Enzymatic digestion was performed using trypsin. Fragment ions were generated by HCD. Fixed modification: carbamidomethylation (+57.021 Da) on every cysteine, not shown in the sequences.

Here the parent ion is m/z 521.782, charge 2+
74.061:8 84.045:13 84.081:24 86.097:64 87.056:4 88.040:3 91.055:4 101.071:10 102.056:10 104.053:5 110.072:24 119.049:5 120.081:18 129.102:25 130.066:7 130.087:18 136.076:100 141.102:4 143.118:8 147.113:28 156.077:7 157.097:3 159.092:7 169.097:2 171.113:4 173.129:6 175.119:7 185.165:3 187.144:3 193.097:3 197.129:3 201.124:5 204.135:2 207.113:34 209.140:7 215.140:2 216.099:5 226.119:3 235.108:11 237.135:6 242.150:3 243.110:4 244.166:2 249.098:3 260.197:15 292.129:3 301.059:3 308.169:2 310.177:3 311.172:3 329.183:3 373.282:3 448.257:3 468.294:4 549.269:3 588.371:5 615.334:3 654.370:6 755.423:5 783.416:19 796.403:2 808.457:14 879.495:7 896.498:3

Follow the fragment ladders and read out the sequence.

The precursor at m/z 521.782 with charge 2+ has a neutral mass of 1041.549 Da.

The y series goes from the C-terminus, and its starting value is water plus a proton (19.018):
y1 147.113: +128.095 = K
y2 260.197: +113.084 = L/I
y3 373.282: +113.085 = L/I
y5 588.371: +215.089 = a gap that may be N + T, or Q + S (this step gives no order)
y7 808.457: +220.086 = a gap that may be G + Y (this step gives no order)
y8 879.495: +71.038 = A
Last y -> MH+ (whole peptide): 163.06 = Y

Reading the b ions from the N-terminus, with a proton (1.007) as the start:
b2 235.108: +234.101 = a gap that may be A + Y, or F + S, or H + P (this step gives no order)
b3 292.129: +57.021 = G

From b 292.129, y 588.371 and the neutral mass: 163.06 = Y

These singly charged ions give only part of the sequence: YAGY(215.089 Da)LLK. Each L may be isoleucine.

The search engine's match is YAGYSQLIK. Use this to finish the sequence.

215.089 = SQ (calculated 215.091)
Whole peptide: calculated 1041.549 Da, measured 1041.549.

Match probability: 99%
Fragment matches:
mz,ion
136.076,imm(Y)
86.097,imm(L/I)
207.113,a2
147.113,y1
129.102,y1-H2O
84.081,imm(K-NH3)
130.087,y1-NH3
260.197,y2
808.457,y7
84.045,imm(Q-NH3)
235.108,b2
101.071,imm(Q)
879.495,y8
588.371,y5
216.099,internal SQ
242.150,internal QL
373.282,y3
329.183,internal SQL
292.129,b3
311.172,internal SQL-H2O